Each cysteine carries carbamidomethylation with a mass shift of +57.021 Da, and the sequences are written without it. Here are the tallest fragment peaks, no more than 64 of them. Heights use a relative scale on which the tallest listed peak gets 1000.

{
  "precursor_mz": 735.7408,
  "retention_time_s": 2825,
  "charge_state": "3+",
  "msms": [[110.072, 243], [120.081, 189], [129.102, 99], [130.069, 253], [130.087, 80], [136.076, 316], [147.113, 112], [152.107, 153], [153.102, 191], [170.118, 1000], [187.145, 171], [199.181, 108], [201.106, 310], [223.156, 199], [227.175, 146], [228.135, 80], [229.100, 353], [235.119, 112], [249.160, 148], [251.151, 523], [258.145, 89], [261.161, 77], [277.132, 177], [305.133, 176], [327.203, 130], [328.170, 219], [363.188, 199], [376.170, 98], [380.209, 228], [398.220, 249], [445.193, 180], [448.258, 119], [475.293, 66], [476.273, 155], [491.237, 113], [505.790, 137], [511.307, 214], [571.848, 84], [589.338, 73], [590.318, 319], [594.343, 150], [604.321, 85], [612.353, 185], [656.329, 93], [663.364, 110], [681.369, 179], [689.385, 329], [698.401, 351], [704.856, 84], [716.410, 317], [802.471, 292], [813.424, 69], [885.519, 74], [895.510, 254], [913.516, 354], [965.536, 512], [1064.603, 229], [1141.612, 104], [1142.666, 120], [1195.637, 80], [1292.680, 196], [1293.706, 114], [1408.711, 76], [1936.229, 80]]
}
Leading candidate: HLFLTSK(+86.04)PMVYLVNLSEK (high)
Mods: hydroxyisobutyrylation on K7 | Calculated mass: 2204.1915 Da | Mass error: +4.1 ppm | Matched intensity: 64% | Bond coverage: 14 of 17 | Protein's organism: Mus musculus | Observed mass: 2204.201 Da
Annotated peaks: 147.113 -> y1+ | 363.188 -> y3+ | 476.273 -> y4+ | 590.318 -> y5+ | 689.385 -> y6+ | 802.471 -> y7+ | 965.536 -> y8+ | 1064.603 -> y9+ | 1195.637 -> y10+ | 251.151 -> b2+ | 398.220 -> b3+ | 511.307 -> b4+ | 612.353 -> b5+ | 913.516 -> b7+ | 505.790 -> b8++ | 1141.612 -> b9+ | 129.102 -> y1-H2O+ | 130.087 -> y1-NH3+ | 258.145 -> y2-H2O+ | 130.069 -> y2-NH3++ | 380.209 -> b3-H2O+ | 594.343 -> b5-H2O+ | 681.369 -> b6-H2O+ | 895.510 -> b7-H2O+ | 448.258 -> b7-H2O++ | 223.156 -> a2+ | 885.519 -> a7+ | 201.106 -> int. PM-CO | 228.135 -> int. NL | 229.100 -> int. PM | 261.161 -> int. LF | 327.203 -> int. LVN | 328.170 -> int. PMV | 475.293 -> int. LFLT | 491.237 -> int. PMVY | 604.321 -> int. PMVYL | 110.072 -> imm H | 120.081 -> imm F | 136.076 -> imm Y

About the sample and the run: Species sampled: Mus musculus. Protein digestion was performed with trypsin. The fragmentation method was HCD, and the measurements were made on Q Exactive Plus.